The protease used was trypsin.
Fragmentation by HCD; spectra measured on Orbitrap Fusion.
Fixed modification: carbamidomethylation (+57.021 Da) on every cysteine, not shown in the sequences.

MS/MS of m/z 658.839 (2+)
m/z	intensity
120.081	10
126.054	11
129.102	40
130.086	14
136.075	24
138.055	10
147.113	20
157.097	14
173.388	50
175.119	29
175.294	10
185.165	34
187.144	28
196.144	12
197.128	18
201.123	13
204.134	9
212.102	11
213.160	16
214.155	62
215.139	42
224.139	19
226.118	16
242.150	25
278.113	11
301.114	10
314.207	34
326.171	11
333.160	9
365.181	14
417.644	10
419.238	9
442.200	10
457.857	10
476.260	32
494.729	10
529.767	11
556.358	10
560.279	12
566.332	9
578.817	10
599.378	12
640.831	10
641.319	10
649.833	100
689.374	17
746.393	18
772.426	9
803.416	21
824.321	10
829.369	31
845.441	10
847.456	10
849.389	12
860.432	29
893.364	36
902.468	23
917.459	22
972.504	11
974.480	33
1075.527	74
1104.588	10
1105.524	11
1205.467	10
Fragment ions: 175.119 -> y(1) | 419.238 -> y(3) | 476.260 -> y(4) | 689.374 -> y(7) | 746.393 -> y(8) | 803.416 -> y(9) | 860.432 -> y(10) | 917.459 -> y(11) | 974.480 -> y(12) | 1075.527 -> y(13) | 242.150 -> b(2) | 224.139 -> b(2)-H2O | 326.171 -> b(3)-NH3 | 214.155 -> a(2) | 649.833 -> prec-H2O²⁺ | 129.102 -> internal GV-CO | 157.097 -> internal GV | 187.144 -> internal LT-CO | 197.128 -> internal LT-H2O | 215.139 -> internal LT | 120.081 -> imm. F
Match: QLTGGGGGGGVGPFR
Match probability: 0.99
Close rivals: none
Calculated mass: 1315.6633 Da
Explained intensity: 51%
Backbone bonds with an ion: 10 of 14